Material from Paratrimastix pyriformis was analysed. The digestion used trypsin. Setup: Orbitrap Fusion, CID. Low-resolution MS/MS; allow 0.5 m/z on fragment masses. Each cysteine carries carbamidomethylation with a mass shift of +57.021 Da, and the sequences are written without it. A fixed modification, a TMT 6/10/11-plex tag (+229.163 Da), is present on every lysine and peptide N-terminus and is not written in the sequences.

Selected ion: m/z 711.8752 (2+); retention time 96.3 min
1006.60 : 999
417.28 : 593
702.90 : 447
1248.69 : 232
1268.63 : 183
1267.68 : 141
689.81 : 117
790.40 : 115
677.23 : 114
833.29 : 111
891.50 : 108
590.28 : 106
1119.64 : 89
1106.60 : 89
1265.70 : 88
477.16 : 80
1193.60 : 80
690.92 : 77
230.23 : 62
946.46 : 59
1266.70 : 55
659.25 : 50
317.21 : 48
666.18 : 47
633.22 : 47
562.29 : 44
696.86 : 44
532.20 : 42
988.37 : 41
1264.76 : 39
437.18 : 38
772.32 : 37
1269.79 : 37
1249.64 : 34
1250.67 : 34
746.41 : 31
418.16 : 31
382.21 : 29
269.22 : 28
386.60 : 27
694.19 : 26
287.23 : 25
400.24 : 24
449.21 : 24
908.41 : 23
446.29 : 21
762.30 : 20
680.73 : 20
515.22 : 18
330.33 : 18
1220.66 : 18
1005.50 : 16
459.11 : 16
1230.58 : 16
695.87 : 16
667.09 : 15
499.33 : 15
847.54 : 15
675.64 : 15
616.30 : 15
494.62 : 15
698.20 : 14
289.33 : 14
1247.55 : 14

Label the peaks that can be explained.
- 417.28: y3+ +LER
- 532.20: y4+ +D
- 633.22: y5+ +T
- 746.41: y6+ +L
- 833.29: y7+ +S
- 946.46: y8+ +L
- 1106.60: y9+ +C
- 317.21: b1+ +S
- 477.16: b2+ +C
- 590.28: b3+ +L
- 677.23: b4+ +S
- 790.40: b5+ +L
- 891.50: b6+ +T
- 1006.60: b7+ +D
- 1119.64: b8+ +L
- 1248.69: b9+ +E
- 287.23: y2-NH3+
- 400.24: y3-NH3+
- 659.25: b4-H2O+
- 772.32: b5-H2O+
- 988.37: b7-H2O+
- 449.21: a2+
- 562.29: a3+
- 702.90: precursor-H2O++
- 418.16: y3+ 13C
- 1249.64: b9+ 13C

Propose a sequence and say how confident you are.
SCLSLTDLER [firm, 99%]